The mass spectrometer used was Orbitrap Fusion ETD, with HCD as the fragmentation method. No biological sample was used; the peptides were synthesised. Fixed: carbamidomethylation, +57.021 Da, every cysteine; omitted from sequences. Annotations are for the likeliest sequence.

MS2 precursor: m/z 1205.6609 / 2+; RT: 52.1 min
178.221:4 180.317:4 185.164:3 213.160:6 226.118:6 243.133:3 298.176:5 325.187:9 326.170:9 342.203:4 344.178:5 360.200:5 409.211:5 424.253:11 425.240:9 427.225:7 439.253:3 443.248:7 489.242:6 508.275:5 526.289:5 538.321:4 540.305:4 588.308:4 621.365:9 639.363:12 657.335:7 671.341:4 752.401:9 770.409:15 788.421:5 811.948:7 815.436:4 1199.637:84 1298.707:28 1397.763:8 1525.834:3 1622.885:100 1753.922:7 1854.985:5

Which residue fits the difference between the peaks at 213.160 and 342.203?
The gap amounts to 129.043; the matching residue is glutamate (E) at residue mass 129.043.

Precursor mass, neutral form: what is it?
The neutral mass is 2409.307 Da, from (m/z − 1.00728) × 2.

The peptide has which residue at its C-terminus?
Arginine, symbol R.

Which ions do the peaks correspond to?
y3 = 360.200, y4 = 489.242, y5 = 588.308, y7 = 815.436, y11 = 1199.637, y12 = 1298.707, y13 = 1397.763, y14 = 1525.834, y15 = 1622.885, y15(2+) = 811.948, y16 = 1753.922, y17 = 1854.985, b2 = 213.160, b3 = 342.203, b4 = 443.248, b7 = 788.421, b4-H2O = 425.240, b5-H2O = 538.321, b7-H2O = 770.409, a2 = 185.164, PQ internal = 226.118, LE internal = 243.133, PQV internal = 325.187, LET-H2O internal = 326.170, LET internal = 344.178, PQVV internal = 424.253

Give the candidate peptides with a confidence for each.
VLETLTMPQVVPSSLNLVENAR - firm

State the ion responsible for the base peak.
The annotation at m/z 1622.885 is y15, which stands for the last 15 residues (PQVVPSSLNLVENAR), charge 1+.

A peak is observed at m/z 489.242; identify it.
The ion y4 gives the peak at m/z 489.242; it corresponds to the last 4 residues (ENAR), charge 1+.

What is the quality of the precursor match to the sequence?
The calculated value is m/z 1205.6541, and the resulting error is +5.6 ppm.